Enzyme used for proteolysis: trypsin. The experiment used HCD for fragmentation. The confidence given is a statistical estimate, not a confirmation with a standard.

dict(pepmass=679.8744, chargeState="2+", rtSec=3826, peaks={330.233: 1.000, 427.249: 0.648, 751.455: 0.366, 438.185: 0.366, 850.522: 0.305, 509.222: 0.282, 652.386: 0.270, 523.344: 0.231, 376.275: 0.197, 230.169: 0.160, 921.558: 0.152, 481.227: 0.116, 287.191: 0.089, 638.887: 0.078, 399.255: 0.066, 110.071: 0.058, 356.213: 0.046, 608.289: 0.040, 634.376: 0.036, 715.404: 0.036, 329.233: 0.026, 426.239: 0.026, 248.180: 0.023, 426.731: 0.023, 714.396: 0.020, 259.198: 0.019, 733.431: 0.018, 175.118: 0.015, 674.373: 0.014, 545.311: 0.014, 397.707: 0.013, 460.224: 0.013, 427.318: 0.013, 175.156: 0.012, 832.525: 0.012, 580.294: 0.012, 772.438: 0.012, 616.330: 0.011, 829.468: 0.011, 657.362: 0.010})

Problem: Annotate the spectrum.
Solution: 376.275 -> y1 +K[TMT6plex], 523.344 -> y2 +F, 652.386 -> y3 +E, 751.455 -> y4 +V, 850.522 -> y5 +V, 921.558 -> y6 +A, 287.191 -> b1 +[TMT6plex]-G, 438.185 -> b2 +C[Trioxidation], 509.222 -> b3 +A, 608.289 -> b4 +V, 634.376 -> y3-H2O, 259.198 -> a1, 481.227 -> a3, 580.294 -> a4, 230.169 -> intact tag

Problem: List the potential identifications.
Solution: [TMT6plex]-GC[Trioxidation]AVVEFK[TMT6plex]
ID confidence: 0.90
Other contenders: none